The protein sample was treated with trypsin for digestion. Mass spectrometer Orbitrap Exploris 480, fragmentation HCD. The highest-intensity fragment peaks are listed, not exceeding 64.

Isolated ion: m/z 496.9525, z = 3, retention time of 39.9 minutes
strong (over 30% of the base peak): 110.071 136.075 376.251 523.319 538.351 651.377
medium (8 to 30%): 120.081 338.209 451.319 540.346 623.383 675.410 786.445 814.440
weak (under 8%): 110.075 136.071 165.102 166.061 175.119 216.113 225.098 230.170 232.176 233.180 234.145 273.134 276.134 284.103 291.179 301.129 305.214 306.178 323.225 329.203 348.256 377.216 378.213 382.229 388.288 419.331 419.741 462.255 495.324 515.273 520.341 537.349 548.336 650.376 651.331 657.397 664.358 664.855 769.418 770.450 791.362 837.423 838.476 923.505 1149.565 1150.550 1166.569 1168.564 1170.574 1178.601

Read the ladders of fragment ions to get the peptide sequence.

Precursor: m/z 496.9525; charge: 3+; neutral mass: 1487.836 Da.

y fragments, read from the C-terminus, starting with one water and one proton (19.018):
y1 451.319: +432.301 = K(+304.21)
y2 538.351: +87.032 = S
y3 675.410: +137.059 = H
y4 838.476: +163.066 = Y
Going from the last y ion to the whole peptide (MH+): 650.37 = a gap, left open

b series, N-terminal residue first, counted from a proton (1.007):
b1 376.251: +375.244 = A with the terminal +304.21
b2 523.319: +147.068 = F
b3 651.377: +128.058 = Q
b4 814.440: +163.063 = Y
The last b ion falls 656.39 short of MH+ minus water, which corresponds to a gap, left open

Match = (tmtpro)-AFQYHSK(tmtpro), mass (calc.) = 1487.838 Da.

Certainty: 0.99
Ions assigned:
* 110.07 = immonium H
* 120.08 = immonium F
* 136.08 = immonium Y
* 225.10 = internal HS
* 273.13 = internal YH-CO
* 276.13 = internal FQ
* 301.13 = internal YH
* 305.21 = whole tag
* 329.20 = y3-H2O^2
* 338.21 = y3^2
* 348.26 = a1
* 376.25 = b1
* 419.74 = y4^2
* 451.32 = y1
* 495.32 = a2
* 520.34 = y2-H2O
* 523.32 = b2
* 538.35 = y2
* 623.38 = a3
* 651.38 = b3
* 657.40 = y3-H2O
* 675.41 = y3
* 786.45 = a4
* 814.44 = b4
* 838.48 = y4